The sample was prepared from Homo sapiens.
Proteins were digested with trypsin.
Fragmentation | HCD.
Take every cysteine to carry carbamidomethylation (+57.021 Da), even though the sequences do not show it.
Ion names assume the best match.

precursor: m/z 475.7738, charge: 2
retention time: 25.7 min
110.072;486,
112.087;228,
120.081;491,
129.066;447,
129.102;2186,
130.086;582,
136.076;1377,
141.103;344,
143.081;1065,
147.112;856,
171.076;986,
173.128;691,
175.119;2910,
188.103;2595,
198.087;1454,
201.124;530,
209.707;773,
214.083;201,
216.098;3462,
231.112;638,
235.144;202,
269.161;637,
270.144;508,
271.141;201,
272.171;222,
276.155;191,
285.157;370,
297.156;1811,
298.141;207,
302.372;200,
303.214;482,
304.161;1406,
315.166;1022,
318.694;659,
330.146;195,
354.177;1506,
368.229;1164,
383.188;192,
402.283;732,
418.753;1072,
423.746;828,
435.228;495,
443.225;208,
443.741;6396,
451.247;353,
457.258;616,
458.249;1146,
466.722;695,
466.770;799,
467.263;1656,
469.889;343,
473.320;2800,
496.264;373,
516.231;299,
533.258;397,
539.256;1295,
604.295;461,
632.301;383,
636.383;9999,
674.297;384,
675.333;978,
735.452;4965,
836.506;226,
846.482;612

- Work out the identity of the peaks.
  y1 175.12
y2 303.21
y3 402.28
y4 473.32
y5 636.38
y5++ 318.69
y6 735.45
y6++ 368.23
y7 836.51
y7++ 418.75
b2 216.10
b3 315.17
b2-H2O 198.09
b3-H2O 297.16
b3-NH3 298.14
a2 188.10
parent-H2O++ 466.77
parent-NH3++ 467.26
internal TV-CO 173.13
internal TV 201.12
imm(R-NH3) 112.09
imm(Y) 136.08

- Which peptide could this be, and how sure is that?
  NTVYAVKR
ID confidence: 0.99
Alternative assignments: nothing close

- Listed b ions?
  b2 and b3.

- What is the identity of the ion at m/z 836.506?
  m/z 836.506 represents y7, namely the last 7 residues (TVYAVKR), charge 1+.

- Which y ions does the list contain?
  y1, y2, y3, y4, y5, y6 and y7.

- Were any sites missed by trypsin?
  1, located after K7.